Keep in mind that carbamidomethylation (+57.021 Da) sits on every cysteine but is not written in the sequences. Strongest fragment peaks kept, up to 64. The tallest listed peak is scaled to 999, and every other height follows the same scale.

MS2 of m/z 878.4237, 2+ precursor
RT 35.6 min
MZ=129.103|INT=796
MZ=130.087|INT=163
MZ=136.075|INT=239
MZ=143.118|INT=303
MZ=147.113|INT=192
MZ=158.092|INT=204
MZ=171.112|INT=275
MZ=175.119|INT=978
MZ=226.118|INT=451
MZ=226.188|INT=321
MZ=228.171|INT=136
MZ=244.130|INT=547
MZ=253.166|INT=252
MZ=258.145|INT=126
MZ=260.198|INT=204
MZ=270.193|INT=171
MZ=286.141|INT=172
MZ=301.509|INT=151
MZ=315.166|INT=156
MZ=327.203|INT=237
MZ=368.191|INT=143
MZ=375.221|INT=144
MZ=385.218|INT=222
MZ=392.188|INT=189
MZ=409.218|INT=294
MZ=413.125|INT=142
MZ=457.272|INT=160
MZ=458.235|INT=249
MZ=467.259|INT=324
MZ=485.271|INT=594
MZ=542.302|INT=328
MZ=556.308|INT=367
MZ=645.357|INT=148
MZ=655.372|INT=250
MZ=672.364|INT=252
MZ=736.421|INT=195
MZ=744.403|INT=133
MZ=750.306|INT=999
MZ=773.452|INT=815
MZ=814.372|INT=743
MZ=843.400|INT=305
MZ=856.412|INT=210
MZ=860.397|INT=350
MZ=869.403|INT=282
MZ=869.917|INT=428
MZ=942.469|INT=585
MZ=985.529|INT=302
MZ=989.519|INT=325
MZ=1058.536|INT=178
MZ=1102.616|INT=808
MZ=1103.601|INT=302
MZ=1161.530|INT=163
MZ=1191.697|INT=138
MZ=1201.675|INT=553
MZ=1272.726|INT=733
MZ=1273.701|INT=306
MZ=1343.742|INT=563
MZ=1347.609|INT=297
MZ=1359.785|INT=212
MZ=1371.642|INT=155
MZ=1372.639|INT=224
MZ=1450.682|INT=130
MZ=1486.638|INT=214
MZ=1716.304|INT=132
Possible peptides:
1. LRDAENDVTFGEYAR (0.90)
Modified residues: none | Chemical formula: C75H114N22O27 | Calculated mass: 1754.8224 Da | Error: +6.0 ppm | Bonds covered: 6 of 14 | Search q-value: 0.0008 | From protein: Transcription termination/antitermination protein NusA (nusA, A0ABY6IFQ4) | Precursor neutral mass: 1754.833 Da | Residues the ladder does not order: L1-R2, A4-D7, T9-E12, Y13-A14
Fragment annotation: 175.12 y1 | 409.22 y3 | 843.40 y7 | 942.47 y8 | 1371.64 y12 | 1486.64 y13 | 270.19 b2 | 385.22 b3 | 814.37 b7 | 1347.61 b12 | 158.09 y1-NH3 | 392.19 y3-NH3 | 253.17 b2-NH3 | 368.19 b3-NH3 | 869.40 precursor-H2O++ | 869.92 precursor-NH3++ | 136.08 imm. Y | 1372.64 y12 iso1

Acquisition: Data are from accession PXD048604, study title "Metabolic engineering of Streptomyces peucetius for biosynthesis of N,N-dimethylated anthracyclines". Sampled organism(s): Streptomyces peucetius subsp. caesius. The sample was digested using trypsin. The mass spectrometer used was Q Exactive HF, with HCD as the fragmentation method.